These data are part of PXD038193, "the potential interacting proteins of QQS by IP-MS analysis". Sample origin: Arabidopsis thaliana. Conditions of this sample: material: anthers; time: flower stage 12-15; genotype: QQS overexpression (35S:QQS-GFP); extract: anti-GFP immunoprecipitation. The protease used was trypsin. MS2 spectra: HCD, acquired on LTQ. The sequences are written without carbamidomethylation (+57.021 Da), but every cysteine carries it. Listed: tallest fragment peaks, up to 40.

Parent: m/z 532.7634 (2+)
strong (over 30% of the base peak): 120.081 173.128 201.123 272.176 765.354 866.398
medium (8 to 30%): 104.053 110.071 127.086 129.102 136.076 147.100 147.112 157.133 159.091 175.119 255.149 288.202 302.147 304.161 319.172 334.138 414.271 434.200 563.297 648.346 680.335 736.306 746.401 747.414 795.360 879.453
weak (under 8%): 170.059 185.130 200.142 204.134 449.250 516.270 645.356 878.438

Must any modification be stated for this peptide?
No, none.

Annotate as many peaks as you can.
104.05 = immonium M | 159.09 = immonium W | 175.12 = y1 | 272.18 = a2 | 288.20 = y2 | 563.30 = y5 | 765.35 = y7 | 878.44 = y8

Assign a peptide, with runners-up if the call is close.
WISDSGMLR (confidence 0.99)
Likely interfering peptide: SIADFVDSGR [z=2] - 201.12 = b2 | 319.17 = y3 | 434.20 = y4 | 680.34 = y6 | 795.36 = y7 | 866.40 = y8